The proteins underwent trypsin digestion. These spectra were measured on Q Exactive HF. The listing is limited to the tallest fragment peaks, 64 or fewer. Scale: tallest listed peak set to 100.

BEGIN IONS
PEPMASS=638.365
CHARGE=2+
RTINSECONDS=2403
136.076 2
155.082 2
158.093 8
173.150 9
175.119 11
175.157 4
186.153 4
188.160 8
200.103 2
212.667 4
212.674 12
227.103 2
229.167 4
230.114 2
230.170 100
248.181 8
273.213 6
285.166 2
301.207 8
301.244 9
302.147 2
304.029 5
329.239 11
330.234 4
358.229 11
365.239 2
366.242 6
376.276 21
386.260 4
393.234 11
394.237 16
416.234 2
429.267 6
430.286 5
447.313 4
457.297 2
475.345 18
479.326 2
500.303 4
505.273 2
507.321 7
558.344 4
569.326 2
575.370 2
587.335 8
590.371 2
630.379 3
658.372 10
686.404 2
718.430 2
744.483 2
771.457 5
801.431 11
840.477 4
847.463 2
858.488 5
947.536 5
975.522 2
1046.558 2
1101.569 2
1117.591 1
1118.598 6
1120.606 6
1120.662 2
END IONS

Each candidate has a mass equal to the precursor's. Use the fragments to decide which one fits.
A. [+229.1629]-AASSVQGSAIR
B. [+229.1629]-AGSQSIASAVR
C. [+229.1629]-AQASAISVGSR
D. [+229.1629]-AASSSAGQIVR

[+229.1629]-AQASAISVGSR, option C. The matched b and y ions number 3 for A, 5 for B, 11 for C and 3 for D.

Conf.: secure
What each peak is: y1-NH3 at 158.093 | y1 at 175.119 | whole tag at 230.170 | a1 at 273.213 | b1 at 301.207 | y3-NH3 at 302.147 | b2 at 429.267 | b3 at 500.303 | y5 at 505.273 | b4-H2O at 569.326 | b4 at 587.335 | a5 at 630.379 | b5 at 658.372 | b6 at 771.457 | b7-H2O at 840.477 | y9 at 847.463 | b7 at 858.488 | y10 at 975.522